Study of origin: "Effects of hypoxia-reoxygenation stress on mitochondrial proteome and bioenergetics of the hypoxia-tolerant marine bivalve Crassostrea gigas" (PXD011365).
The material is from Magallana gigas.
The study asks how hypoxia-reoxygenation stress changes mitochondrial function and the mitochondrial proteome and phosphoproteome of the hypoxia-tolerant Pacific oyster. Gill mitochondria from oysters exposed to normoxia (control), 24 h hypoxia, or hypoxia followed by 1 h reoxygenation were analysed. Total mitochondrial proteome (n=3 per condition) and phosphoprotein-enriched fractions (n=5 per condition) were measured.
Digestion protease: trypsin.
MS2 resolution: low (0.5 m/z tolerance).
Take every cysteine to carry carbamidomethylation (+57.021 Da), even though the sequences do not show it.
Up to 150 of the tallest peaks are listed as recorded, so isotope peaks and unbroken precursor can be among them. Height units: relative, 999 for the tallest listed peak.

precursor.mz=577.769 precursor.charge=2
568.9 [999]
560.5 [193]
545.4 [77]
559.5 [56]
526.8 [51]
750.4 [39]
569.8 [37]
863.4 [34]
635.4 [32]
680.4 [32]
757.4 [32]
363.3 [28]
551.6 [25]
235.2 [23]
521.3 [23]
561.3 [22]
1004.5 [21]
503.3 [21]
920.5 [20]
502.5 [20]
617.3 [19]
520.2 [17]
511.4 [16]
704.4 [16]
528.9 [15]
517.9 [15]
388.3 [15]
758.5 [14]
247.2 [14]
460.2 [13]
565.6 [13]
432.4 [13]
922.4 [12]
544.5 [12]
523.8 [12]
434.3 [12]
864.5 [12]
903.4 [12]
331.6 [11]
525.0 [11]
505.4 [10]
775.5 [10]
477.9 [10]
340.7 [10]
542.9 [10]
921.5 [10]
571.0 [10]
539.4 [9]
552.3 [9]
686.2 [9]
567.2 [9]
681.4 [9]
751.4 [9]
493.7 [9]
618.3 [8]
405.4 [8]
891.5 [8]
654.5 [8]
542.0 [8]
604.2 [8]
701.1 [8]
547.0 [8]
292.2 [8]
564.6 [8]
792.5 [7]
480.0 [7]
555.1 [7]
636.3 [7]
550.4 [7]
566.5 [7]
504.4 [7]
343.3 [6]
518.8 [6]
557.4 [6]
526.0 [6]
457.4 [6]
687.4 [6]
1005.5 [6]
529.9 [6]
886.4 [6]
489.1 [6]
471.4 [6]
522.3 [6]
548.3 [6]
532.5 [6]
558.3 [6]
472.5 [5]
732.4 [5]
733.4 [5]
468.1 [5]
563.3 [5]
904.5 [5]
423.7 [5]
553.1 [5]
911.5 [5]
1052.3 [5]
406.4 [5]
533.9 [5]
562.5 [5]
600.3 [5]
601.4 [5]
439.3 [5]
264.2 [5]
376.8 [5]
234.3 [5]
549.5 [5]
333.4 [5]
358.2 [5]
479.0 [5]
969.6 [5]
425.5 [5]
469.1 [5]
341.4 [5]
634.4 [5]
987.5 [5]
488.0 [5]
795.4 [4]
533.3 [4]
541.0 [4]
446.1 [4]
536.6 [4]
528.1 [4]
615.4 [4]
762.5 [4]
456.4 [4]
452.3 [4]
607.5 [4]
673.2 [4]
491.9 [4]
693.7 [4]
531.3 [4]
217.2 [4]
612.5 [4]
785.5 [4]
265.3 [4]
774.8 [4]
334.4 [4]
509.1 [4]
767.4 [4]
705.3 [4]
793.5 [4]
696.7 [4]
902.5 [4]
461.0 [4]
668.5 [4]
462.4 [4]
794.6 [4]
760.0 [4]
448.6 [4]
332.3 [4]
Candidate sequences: {"QYLDNSAKTD": 0.99}
Modifications: none
Elemental formula: C48H75N13O20
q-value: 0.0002
Ion assignments:
y2	235.2
y3	363.3
y5	521.3
y5 13C	522.3
prec-H2O 2+	568.9
y6	635.4
y6 13C	636.3
y7	750.4
y7 13C	751.4
y8	863.4
y8 13C	864.5
b8	920.5
b8 13C	921.5
b9-NH3	1004.5
b9-NH3 13C	1005.5